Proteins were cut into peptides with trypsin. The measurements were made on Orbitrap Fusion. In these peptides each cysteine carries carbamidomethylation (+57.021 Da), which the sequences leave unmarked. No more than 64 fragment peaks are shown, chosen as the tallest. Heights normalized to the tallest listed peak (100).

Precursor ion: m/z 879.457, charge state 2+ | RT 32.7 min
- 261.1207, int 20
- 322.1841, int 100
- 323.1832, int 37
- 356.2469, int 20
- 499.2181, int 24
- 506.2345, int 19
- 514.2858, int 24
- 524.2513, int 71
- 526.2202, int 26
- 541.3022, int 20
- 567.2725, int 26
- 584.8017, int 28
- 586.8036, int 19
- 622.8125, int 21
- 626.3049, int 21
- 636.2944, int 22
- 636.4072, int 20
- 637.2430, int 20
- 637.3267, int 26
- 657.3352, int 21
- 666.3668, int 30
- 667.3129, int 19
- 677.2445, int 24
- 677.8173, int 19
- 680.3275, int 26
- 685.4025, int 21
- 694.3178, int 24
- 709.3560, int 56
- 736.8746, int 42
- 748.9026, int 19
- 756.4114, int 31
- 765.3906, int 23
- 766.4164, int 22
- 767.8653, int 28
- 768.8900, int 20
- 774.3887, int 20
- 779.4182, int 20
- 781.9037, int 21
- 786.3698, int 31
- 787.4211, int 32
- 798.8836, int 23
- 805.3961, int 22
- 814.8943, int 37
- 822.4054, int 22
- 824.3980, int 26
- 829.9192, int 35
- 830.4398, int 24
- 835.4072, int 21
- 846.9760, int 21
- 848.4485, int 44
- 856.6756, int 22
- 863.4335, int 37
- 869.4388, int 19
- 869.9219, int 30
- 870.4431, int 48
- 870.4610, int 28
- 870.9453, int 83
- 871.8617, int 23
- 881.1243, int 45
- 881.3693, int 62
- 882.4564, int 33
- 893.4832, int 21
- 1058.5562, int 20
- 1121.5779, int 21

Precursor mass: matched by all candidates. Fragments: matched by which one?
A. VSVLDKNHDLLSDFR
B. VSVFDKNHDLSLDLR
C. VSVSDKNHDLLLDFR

The peptide is VSVLDKNHDLLSDFR (A).

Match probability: 99%
Fragment matches: 322.18 [y2], 506.23 [y4-H2O], 514.29 [b5], 524.25 [y4], 622.81 [y10++], 637.33 [y5], 680.33 [y11++], 736.87 [y12++], 756.41 [b7], 829.92 [y14++], 870.46 [precursor-H2O++], 870.95 [precursor-NH3++], 893.48 [b8], 1121.58 [b10]